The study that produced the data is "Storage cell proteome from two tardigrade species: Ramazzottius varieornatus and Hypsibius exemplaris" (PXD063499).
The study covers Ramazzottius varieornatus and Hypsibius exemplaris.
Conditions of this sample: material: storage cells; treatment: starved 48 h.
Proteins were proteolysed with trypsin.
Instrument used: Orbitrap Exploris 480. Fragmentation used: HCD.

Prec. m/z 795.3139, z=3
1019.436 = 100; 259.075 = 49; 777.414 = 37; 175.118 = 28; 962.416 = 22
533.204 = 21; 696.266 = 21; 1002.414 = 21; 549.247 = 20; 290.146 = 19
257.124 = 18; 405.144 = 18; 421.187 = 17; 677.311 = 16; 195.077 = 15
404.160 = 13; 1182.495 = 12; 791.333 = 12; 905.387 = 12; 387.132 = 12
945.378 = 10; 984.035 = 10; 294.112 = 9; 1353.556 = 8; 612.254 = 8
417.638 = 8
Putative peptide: (ac)-SM(ox)QQYGYDNGYGGNNQQMDR, very strong, 99%
Molecular formula: C96H138N30O38S2
Calculated mass: 2382.9230 Da
Precursor mass error: -1.3 ppm
Explained intensity: 82%
Bond coverage: 13 of 19
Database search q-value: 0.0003
Order not shown by the fragments: S1-Q3, G6-D8, N9-G10
Peak labels:
1019.436 = 100 = y9; 259.075 = 49 = b2-H2O; 777.414 = 37 = none; 175.118 = 28 = y1; 962.416 = 22 = y8
533.204 = 21 = b4; 696.266 = 21 = b5; 1002.414 = 21 = y9-NH3; 549.247 = 20 = y4; 290.146 = 19 = y2
257.124 = 18 = QQ internal; 405.144 = 18 = b3; 421.187 = 17 = y3; 677.311 = 16 = y5; 195.077 = 15 = none
404.160 = 13 = y3-NH3; 1182.495 = 12 = y10; 791.333 = 12 = none; 905.387 = 12 = y7; 387.132 = 12 = b3-H2O
945.378 = 10 = y8-NH3; 984.035 = 10 = none; 294.112 = 9 = none; 1353.556 = 8 = y12; 612.254 = 8 = none
417.638 = 8 = none